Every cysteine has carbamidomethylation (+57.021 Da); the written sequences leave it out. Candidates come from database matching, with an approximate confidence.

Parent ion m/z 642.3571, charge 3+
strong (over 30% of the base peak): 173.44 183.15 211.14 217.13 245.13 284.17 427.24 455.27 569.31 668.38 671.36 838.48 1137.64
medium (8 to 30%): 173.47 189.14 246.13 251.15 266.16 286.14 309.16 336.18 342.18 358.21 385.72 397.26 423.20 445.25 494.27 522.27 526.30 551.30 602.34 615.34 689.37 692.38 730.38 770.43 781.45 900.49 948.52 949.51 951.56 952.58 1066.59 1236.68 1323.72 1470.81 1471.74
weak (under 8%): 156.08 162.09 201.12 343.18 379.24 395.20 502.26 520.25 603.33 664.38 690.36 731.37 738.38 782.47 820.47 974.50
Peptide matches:
1) (+26.02)-FAPIFSVADLGIVGDLHK, probability 90%
Modifications: an acetaldehyde adduct on the N-terminus; Error: +1.9 ppm; Matched intensity: 69%; Backbone bonds with an ion: 14 of 17; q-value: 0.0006; Protein: Electron transfer flavoprotein FAD-binding domain protein (etfA, D5RDU7); Precursor neutral mass: 1924.049 Da
Annotation: [(284.17, "y2+"), (397.26, "y3+"), (569.31, "y5+"), (668.38, "y6+"), (781.45, "y7+"), (838.48, "y8+"), (951.56, "y9+"), (1066.59, "y10+"), (1137.64, "y11+"), (1323.72, "y13+"), (1470.81, "y14+"), (245.13, "b2+"), (342.18, "b3+"), (455.27, "b4+"), (602.34, "b5+"), (689.37, "b6+"), (974.50, "b9+"), (266.16, "y2-H2O+"), (494.27, "y4-H2O+"), (551.30, "y5-H2O+"), (820.47, "y8-H2O+"), (671.36, "b6-H2O+"), (770.43, "b7-H2O+"), (217.13, "a2+"), (183.15, "int PI-CO"), (211.14, "int PI"), (251.15, "int LH"), (286.14, "int VAD"), (358.21, "int PIF"), (423.20, "int GDLH"), (445.25, "int PIFS")]

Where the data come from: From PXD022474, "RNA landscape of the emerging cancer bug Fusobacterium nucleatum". The sample under study is from Fusobacterium nucleatum subsp. nucleatum ATCC 23726. Sample details: strain: ATCC 23726. For digestion, trypsin was used. The measurements used Orbitrap Fusion as the mass spectrometer and HCD for fragmentation.